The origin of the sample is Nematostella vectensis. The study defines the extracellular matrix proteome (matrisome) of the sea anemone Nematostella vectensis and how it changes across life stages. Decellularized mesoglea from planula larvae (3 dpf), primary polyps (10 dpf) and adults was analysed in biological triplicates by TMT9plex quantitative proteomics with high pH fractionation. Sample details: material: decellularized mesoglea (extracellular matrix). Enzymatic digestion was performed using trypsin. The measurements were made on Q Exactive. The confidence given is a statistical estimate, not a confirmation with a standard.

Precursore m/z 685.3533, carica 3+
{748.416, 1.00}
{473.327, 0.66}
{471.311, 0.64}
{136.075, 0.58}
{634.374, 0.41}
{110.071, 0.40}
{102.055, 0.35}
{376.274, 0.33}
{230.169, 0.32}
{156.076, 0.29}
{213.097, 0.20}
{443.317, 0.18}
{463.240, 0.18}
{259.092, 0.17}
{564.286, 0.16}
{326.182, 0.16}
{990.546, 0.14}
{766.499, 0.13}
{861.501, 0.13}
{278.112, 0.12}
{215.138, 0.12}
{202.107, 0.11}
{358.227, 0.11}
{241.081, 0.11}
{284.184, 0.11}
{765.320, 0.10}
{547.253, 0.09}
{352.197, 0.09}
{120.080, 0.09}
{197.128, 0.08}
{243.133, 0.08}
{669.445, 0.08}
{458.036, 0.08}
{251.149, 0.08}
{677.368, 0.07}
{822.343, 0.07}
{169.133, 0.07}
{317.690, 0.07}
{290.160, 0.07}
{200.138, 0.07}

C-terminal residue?
Histidine, written H.

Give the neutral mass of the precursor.
Computed: 2053.038 Da. Method: (m/z − 1.00728) × 3.

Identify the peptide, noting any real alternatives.
[+229.1629]-AGIYNLEEEELTHLGH (confidence 0.99)

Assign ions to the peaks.
156.076 → y1
213.097 → y2
326.182 → y3
463.240 → y4
564.286 → y5
677.368 → y6
358.227 → b2
471.311 → b3
634.374 → b4
748.416 → b5
861.501 → b6
990.546 → b7
443.317 → a3
197.128 → LT-18 internal
215.138 → LT internal
241.081 → EE-18 internal
243.133 → LE internal
251.149 → HL internal
259.092 → EE internal
278.112 → YN internal
352.197 → LTH internal
102.055 → imm(E)
110.071 → imm(H)
136.075 → imm(Y)
230.169 → cleaved tag

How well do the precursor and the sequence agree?
We calculate m/z 685.3513, so the error is +3.0 ppm.

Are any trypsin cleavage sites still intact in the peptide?
Zero.

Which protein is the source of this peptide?
Nucleolar protein 14 (NEMVEDRAFT_v1g178433, A7RIL8), residues 113 to 128.